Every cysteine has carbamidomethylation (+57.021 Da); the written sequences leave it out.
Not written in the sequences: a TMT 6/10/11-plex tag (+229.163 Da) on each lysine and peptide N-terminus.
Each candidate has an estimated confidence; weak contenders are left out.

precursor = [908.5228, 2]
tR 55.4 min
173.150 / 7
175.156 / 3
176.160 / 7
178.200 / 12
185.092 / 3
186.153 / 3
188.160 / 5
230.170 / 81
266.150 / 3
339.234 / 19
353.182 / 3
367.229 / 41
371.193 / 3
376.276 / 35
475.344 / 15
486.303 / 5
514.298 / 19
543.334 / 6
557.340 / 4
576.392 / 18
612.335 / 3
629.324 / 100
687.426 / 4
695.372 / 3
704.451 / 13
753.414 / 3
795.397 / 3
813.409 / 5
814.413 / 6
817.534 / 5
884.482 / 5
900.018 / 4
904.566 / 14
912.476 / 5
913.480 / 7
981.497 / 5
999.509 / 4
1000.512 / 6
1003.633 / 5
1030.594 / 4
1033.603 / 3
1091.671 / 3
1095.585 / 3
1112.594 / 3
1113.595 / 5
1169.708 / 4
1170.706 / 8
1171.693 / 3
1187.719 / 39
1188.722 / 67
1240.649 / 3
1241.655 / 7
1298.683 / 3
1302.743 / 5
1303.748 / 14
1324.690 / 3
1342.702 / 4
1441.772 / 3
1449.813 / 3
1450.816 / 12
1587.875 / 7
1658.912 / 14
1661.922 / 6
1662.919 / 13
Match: HFDPSVSLQTVK
Match confidence: high, 99%
Alternatives: none
Modifications: only the fixed ones
Backbone bonds with an ion: 10 of 11
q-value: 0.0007
Protein match: Betaine--homocysteine S-methyltransferase 1 (Bhmt, O35490)
Protein positions: 218-229
Observed mass: 1815.031 Da
Specificity: one end was not made by the enzyme
Stretches of unproven order: P4-S5
Peaks accounted for: internal-PS (185.092); cleaved tag (230.170); a_1 (339.234); b_1 (367.229); internal-PSVS (371.193); y_1 (376.276); y_2 (475.344); a_2 (486.303); b_2 (514.298); y_3 (576.392); internal-PSVSLQ (612.335); b_3 (629.324); y_4-17 (687.426); y_4 (704.451); b_5-18 (795.397); b_5 (813.409); y_5 (817.534); a_6 (884.482); y_6 (904.566); b_6 (912.476); b_7-18 (981.497); b_7 (999.509); y_7 (1003.633); b_8 (1112.594); y_9-18 (1169.708); y_9 (1187.719); b_9 (1240.649); y_10 (1302.743); y_11 (1449.813)

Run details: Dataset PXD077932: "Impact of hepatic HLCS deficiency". The sample material stems from Mus musculus. Recorded for this sample: run type: fraction series; material: liver; genotype: Hlcs floxed; time: 24 h fasted; tmt mix: eGFP-injected control and iCre-injected Hlcs liver knockout; fraction: 8. Proteins were subjected to digestion with trypsin. Setup: Orbitrap Fusion Lumos, HCD.